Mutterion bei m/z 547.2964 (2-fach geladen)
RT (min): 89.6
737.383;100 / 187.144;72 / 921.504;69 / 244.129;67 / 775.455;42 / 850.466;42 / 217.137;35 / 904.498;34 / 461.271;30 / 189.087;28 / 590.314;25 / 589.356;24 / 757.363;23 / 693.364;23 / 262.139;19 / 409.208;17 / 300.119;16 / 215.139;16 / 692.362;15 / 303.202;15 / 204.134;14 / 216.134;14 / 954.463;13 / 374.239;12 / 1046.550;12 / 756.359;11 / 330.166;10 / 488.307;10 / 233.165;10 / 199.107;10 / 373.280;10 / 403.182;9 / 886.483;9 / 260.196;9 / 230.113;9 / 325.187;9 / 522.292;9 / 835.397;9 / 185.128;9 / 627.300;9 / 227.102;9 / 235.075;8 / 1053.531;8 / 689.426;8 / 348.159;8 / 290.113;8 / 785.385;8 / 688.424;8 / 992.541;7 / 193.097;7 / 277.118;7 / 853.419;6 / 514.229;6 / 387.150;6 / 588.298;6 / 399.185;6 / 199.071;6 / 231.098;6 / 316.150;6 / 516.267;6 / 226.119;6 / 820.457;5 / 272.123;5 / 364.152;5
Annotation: 303.202 -> y3, 374.239 -> y4, 461.271 -> y5, 590.314 -> y6, 737.383 -> y7, 850.466 -> y8, 921.504 -> y9, 992.541 -> y10, 244.129 -> b3, 226.119 -> b3-H2O, 216.134 -> a3, 364.152 -> internal-FES
Interpretation: TAALFESAGVK
P(correct): 0.99
Other possibilities: n/a
Chemical formula: C49H80N12O16
Matched intensity: 36%
Stretches of unproven order: G9-K11
Another precursor seems to contribute: STESVTDIIK/2 at m/z 546.79, with 189.087 -> b2, 260.196 -> y2, 373.280 -> y3, 488.307 -> y4, 589.356 -> y5, 688.424 -> y6, 775.455 -> y7, 904.498 -> y8

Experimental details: This one is from Chlorobaculum tepidum TLS. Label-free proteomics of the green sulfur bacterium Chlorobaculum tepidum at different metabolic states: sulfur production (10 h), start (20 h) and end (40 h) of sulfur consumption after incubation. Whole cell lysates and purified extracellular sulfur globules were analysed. Conditions of this sample: material: whole cell lysate; time: 40 hours post incubation. The protein sample was treated with trypsin for digestion. The spectra were recorded with HCD fragmentation.